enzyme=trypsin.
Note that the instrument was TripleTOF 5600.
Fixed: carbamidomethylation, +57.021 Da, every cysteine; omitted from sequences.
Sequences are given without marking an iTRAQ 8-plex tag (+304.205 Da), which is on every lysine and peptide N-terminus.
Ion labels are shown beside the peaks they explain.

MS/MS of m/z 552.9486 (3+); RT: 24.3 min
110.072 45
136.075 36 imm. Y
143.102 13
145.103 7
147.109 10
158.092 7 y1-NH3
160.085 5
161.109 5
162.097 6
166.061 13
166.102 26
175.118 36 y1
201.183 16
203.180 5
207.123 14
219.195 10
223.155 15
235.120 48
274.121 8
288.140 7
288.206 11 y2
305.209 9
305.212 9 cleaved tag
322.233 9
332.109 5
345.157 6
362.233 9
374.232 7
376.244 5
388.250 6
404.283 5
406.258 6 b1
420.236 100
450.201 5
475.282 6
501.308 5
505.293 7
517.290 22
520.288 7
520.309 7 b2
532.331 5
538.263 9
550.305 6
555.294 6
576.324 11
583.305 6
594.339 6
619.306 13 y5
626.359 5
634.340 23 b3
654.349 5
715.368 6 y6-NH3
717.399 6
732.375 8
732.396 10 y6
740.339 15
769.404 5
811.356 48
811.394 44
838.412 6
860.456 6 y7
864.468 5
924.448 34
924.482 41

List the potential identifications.
TNNYQLSDELR, probability 0.90

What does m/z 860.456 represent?
The peak at m/z 860.456 comes from y7, that is, the last 7 residues (QLSDELR), charge 1+.

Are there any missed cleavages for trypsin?
None were missed.

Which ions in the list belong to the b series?
b1, b2 and b3.

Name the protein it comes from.
GRIP1 associated protein 1 (GRIPAP1, A0ABI7W379), residues 22 to 32.